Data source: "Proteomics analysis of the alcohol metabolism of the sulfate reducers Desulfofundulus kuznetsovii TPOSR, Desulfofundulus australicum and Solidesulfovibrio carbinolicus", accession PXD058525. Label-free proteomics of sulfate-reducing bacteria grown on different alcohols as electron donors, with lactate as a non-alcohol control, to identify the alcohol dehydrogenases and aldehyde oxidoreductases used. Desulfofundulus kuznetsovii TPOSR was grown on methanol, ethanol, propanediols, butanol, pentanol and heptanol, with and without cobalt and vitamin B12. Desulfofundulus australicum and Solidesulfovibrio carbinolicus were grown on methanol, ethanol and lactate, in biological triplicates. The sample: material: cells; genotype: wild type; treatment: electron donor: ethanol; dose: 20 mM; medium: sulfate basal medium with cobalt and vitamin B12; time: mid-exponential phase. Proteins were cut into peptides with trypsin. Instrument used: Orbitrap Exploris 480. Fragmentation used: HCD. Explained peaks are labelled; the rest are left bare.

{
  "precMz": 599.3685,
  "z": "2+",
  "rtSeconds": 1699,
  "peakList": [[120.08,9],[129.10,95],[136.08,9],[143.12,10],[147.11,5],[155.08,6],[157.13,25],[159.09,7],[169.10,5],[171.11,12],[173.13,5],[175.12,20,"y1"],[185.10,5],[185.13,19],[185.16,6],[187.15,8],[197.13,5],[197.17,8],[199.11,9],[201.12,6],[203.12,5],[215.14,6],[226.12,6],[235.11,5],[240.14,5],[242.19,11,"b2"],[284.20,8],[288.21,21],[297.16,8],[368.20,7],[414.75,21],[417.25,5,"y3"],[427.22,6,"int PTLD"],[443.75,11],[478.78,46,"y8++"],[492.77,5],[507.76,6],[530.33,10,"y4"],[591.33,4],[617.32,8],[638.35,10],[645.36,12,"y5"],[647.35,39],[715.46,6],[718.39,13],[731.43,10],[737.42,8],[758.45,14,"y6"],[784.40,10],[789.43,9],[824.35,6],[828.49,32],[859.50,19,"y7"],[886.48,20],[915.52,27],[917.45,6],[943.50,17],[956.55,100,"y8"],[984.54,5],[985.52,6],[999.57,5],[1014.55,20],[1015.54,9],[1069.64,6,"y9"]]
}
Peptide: KLPTLDILER
Conf.: confident, 99%
Formula: C54H96N14O16; Calculated mass: 1196.7129 Da; Intensity explained: 28%; Protein match: DEAD/DEAH box helicase (C3Y92_19795, A0A4P6I5J6); Protein positions: 895-904